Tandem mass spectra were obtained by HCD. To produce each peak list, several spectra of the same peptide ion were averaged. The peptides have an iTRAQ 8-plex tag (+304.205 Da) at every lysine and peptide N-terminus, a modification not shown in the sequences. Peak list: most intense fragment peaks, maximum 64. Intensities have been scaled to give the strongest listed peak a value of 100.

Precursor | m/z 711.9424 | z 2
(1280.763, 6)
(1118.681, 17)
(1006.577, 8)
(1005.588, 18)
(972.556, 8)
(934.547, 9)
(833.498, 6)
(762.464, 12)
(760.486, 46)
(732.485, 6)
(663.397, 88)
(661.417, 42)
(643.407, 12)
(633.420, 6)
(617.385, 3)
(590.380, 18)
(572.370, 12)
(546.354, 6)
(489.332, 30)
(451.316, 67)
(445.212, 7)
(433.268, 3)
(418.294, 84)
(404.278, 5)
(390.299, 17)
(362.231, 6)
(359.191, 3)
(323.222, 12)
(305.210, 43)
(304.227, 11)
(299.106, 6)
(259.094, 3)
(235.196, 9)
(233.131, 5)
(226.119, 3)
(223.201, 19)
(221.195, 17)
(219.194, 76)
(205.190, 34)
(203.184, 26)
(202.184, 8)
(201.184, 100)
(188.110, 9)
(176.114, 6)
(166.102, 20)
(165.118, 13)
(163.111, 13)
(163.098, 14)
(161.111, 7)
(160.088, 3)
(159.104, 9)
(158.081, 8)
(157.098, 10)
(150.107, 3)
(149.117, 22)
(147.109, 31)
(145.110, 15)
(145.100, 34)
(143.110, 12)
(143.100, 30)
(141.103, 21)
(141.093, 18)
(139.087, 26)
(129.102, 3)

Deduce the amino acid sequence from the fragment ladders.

The precursor is at m/z 711.9424, its charge is 2+, and its neutral mass is 1421.870 Da.

y series from the C-terminal end, starting value H2O + H+ (19.018):
y1 451.316: +432.298 = K(+304.21)
y3 663.397: +212.081 = a gap (could be D + P, in either order)
y4 762.464: +99.067 = V
y5 833.498: +71.034 = A
y6 934.547: +101.049 = T
y7 1005.588: +71.041 = A
MH+ - last y ion: 417.29 = L/I with the terminal +304.21

Beginning at a proton (1.007), read the b ions from the N-terminus:
b1 418.294: +417.287 = L/I with the terminal +304.21
b2 489.332: +71.038 = A
b3 590.380: +101.048 = T
b4 661.417: +71.037 = A
b5 760.486: +99.069 = V
b7 972.556: +212.070 = a gap (could be D + P, in either order)
From the final b ion to the whole peptide (MH+ minus water): 432.31 = K(+304.21)

Combined: LATAV<gap 212.070>K. These steps give only the mass of each gap. I and L are not distinguished.

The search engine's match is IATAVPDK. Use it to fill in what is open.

PD weighs 212.080, for the gap of 212.070.
Peptide mass: 1421.870 Da (calculated).

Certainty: 99%
Peak identities: 663.397 = y3; 418.294 = b1; 451.316 = y1; 760.486 = b5; 305.210 = tag ion; 661.417 = b4; 489.332 = b2; 1005.588 = y7; 590.380 = b3; 390.299 = a1; 762.464 = y4; 643.407 = b4-H2O; 572.370 = b3-H2O; 934.547 = y6; 1006.577 = y7 isotope; 972.556 = b7; 633.420 = a4; 833.498 = y5; 732.485 = a5